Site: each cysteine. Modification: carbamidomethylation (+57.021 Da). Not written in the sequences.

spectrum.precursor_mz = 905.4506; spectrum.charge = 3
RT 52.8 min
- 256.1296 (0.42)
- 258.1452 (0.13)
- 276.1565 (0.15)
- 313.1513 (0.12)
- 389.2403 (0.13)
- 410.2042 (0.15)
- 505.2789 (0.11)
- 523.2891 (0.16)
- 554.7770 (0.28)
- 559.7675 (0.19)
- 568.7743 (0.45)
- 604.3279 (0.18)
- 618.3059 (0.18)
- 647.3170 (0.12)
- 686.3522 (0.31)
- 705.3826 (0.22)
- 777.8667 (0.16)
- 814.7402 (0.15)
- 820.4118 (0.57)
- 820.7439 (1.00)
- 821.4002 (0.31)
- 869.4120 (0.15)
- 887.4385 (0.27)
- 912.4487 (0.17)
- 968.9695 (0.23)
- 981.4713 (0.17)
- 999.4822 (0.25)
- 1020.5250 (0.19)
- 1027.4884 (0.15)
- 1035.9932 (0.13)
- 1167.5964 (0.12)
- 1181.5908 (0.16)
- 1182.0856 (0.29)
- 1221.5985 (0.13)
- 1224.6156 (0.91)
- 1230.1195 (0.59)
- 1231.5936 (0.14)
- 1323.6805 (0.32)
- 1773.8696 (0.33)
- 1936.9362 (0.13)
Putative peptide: [+42.0106]-AAAPPNTIYPESHVGFDSITSQIEK, probability 99%
Share of listed intensity explained: 71%
Bond coverage: 12 of 24
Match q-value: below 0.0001
Protein match: Septin-type G domain-containing protein (FUG_LOCUS355997, A0A2H3FXA9)
Position in protein: 2-26
Species: Gibberella zeae
Order not fixed by the main ion series: A1-A3, P5-I8, P10-H13, D17-I19, S21-Q22, E24-K25
Marked peaks:
mz,ion
276.16,y(2)
389.24,y(3)
604.33,y(5)
705.38,y(6)
1020.53,y(9)
1167.60,y(10)
1224.62,y(11)
1323.68,y(12)
1773.87,y(16)
887.44,y(16) 2+
1936.94,y(17)
968.97,y(17) 2+
1181.59,y(21) 2+
1230.12,y(22) 2+
820.41,y(22) 3+
256.13,b(3)
258.15,y(2)-H2O
1221.60,y(22)-NH3 2+
647.32,b(7)-H2O
313.15,int(PNT)
410.20,int(PPNT)
523.29,int(PPNTI)
686.35,int(PPNTIY)
820.74,y(22) 3+ isotope
1182.09,y(21) 2+ isotope

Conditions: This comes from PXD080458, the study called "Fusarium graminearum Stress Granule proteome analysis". Sample from Fusarium graminearum. Conditions of this sample: extract: stress granule-enriched fraction. Proteolytic enzyme: trypsin. The experiment used Q Exactive as its mass spectrometer.